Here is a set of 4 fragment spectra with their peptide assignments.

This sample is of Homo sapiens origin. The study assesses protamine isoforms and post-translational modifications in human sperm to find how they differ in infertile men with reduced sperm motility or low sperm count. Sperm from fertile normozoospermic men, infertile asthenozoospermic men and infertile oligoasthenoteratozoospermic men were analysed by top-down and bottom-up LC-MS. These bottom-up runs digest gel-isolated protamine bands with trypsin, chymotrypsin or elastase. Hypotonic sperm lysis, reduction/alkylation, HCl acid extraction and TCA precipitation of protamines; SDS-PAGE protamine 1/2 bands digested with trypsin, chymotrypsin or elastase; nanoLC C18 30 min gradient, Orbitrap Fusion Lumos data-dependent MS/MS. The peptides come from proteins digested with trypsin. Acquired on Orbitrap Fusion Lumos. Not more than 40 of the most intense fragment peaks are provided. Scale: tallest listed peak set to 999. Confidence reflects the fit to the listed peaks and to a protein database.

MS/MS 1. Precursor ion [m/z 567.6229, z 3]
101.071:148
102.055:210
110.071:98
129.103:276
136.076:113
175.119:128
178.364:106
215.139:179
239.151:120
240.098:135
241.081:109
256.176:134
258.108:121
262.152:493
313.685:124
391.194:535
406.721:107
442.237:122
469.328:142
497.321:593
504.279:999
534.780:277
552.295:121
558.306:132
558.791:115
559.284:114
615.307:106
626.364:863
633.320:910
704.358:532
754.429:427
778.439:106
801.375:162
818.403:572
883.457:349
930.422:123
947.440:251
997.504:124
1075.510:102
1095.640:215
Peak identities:
* 101.071 = imm Q
* 102.055 = imm E
* 175.119 = y1+
* 239.151 = b2-NH3+
* 240.098 = EQ-H2O internal
* 256.176 = b2+
* 258.108 = EQ internal
* 262.152 = y2+
* 313.685 = b5++
* 391.194 = y3+
* 442.237 = b7++
* 469.328 = a4+
* 497.321 = b4+
* 504.279 = y4+
* 534.780 = b9++
* 615.307 = y5-H2O+
* 626.364 = b5+
* 633.320 = y5+
* 704.358 = y6+
* 754.429 = b6+
* 801.375 = y7-NH3+
* 818.403 = y7+
* 883.457 = b7+
* 930.422 = y8-NH3+
* 947.440 = y8+
* 997.504 = b8+
* 1075.510 = y9+
Leading candidate: VRQLEQENAELESR [almost certain]
Modified residues: none
Cleavages seen: 11 of 13
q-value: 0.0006
Organism: Homo sapiens

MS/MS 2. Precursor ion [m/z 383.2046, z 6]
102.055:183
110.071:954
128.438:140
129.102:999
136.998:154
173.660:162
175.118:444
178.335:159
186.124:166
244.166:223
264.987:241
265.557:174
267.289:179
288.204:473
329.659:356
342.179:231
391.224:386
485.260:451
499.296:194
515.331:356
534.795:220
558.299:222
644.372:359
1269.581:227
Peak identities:
* 102.055 = imm E
* 110.071 = imm H
* 175.118 = y1+
* 186.124 = GK internal
* 288.204 = y2+
* 391.224 = y6++
* 485.260 = y8++
* 515.331 = y4+
* 534.795 = y9++
* 644.372 = y5+
Leading candidate: TKVM[Oxidation]DVHDGKVVSTHEQVLR [highly likely]
Modified residues: oxidation on M4
Cleavages seen: 7 of 19
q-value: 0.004
Organism: Homo sapiens

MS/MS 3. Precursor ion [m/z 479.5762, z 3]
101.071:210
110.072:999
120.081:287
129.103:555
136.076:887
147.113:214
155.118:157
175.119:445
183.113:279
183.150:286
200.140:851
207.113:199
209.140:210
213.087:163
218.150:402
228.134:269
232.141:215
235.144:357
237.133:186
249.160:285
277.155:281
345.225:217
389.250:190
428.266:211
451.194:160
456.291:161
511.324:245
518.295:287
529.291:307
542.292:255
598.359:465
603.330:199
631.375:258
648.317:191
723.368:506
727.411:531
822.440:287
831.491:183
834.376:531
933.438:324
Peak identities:
* 110.072 = imm H
* 129.103 = y1-H2O+
* 136.076 = imm Y
* 147.113 = y1+
* 200.140 = a2+
* 228.134 = b2+
* 648.317 = y5+
* 834.376 = y7+
* 933.438 = y8+
Leading candidate: NLLYVADSYNHK [highly likely]
Modified residues: none
Cleavages seen: 5 of 11
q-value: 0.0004
Organism: Homo sapiens

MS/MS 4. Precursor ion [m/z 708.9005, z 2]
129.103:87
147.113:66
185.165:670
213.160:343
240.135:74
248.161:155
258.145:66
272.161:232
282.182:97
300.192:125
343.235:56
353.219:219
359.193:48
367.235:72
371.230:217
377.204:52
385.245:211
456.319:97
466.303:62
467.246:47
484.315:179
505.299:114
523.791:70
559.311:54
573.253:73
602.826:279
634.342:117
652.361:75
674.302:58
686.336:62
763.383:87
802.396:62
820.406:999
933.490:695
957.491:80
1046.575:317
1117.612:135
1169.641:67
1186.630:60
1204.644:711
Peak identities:
* 129.103 = y1-H2O+
* 147.113 = y1+
* 185.165 = a2+
* 213.160 = b2+
* 240.135 = EK-H2O internal
* 248.161 = y2+
* 258.145 = EK internal
* 272.161 = SAL internal
* 282.182 = b3-H2O+
* 300.192 = b3+
* 343.235 = a4+
* 353.219 = b4-H2O+
* 359.193 = y3-H2O+
* 371.230 = b4+
* 377.204 = y3+
* 385.245 = SALI internal
* 456.319 = a5+
* 466.303 = b5-H2O+
* 467.246 = y8++
* 484.315 = b5+
* 505.299 = y4+
* 523.791 = y9++
* 559.311 = y10++
* 602.826 = y11++
* 634.342 = y5+
* 652.361 = y12++
* 763.383 = y6+
* 802.396 = y7-H2O+
* 820.406 = y7+
* 933.490 = y8+
* 1046.575 = y9+
* 1117.612 = y10+
* 1169.641 = b11+
* 1186.630 = y11-H2O+
* 1204.644 = y11+
Leading candidate: LVSALIGEEKETK [almost certain]
Modified residues: none
Cleavages seen: 12 of 12
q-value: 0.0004
Organism: Homo sapiens